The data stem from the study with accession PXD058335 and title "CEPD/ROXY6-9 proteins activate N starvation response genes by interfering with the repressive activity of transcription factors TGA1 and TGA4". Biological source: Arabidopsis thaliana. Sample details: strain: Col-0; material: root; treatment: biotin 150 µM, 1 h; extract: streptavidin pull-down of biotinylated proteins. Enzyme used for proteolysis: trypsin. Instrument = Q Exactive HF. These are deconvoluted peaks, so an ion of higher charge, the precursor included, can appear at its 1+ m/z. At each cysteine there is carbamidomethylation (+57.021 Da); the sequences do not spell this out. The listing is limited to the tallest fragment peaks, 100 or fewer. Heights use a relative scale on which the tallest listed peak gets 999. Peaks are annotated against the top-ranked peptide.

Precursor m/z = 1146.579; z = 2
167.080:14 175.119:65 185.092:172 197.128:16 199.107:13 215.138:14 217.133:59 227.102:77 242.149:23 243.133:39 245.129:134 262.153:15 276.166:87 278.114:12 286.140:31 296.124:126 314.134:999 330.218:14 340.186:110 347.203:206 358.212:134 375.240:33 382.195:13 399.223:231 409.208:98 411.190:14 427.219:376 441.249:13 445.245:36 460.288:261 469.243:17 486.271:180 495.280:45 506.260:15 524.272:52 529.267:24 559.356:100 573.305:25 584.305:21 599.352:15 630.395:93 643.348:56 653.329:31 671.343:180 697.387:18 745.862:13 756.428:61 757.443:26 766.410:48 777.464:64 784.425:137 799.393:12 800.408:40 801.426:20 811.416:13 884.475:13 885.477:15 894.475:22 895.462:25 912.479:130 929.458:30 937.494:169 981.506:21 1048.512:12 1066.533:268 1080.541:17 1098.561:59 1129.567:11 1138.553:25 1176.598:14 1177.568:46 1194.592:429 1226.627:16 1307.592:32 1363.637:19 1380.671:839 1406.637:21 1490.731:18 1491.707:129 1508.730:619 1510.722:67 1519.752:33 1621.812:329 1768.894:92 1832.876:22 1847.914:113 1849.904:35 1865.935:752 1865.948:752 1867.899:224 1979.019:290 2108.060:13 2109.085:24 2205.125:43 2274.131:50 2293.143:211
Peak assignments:
- 175.12: y1 +R
- 276.17: y2 +T
- 347.20: y3 +A
- 460.29: y4 +L
- 559.36: y5 +V
- 630.40: y6 +A
- 777.46: y7 +F
- 937.49: y8 +C
- 1066.53: y9 +E
- 1194.59: y10 +Q
- 1380.67: y11 +W
- 1508.73: y12 +Q
- 1621.81: y13 +L
- 811.42: y13++
- 1768.89: y14 +F
- 1865.94: y15 +P
- 1979.02: y16 +L
- 2108.06: y17 +E
- 2205.13: y18 +P
- 185.09: b2 +SP
- 314.13: b3 +E
- 427.22: b4 +L
- 524.27: b5 +P
- 671.34: b6 +F
- 784.43: b7 +L
- 912.48: b8 +Q
- 1098.56: b9 +W
- 1226.63: b10 +Q
- 1832.88: b15
- 1177.57: y10-NH3
- 1363.64: y11-NH3
- 1490.73: y12-H2O
- 1491.71: y12-NH3
- 745.86: y12-H2O++
- 1847.91: y15-H2O
- 981.51: y16-NH3++
- 167.08: b2-H2O
- 296.12: b3-H2O
- 409.21: b4-H2O
- 506.26: b5-H2O
- 653.33: b6-H2O
- 766.41: b7-H2O
- 894.48: b8-H2O
- 895.46: b8-NH3
- 286.14: a3
- 399.22: a4
- 643.35: a6
- 756.43: a7
- 199.11: internal PE-CO
- 215.14: internal EL-CO
- 217.13: internal PF-CO
- 227.10: internal PE
- 242.15: internal LQ
- 243.13: internal EL
- 245.13: internal PF
- 340.19: internal PEL
- 358.21: internal LPF
- 486.27: internal PFLQ
- 584.31: internal PELPF
- 697.39: internal PELPFL
- 800.41: internal PFLQWQ
Candidate peptides:
#1 SPELPFLQWQECFAVLATR: confident, 99%
Mods: only the fixed ones; Formula: C106H158N26O29S; Explained intensity: 82%; Bond coverage: 18 of 18; Observed mass: 2291.143 Da; Peptide ends: one end was not made by the enzyme; Residues whose order the peaks leave open: none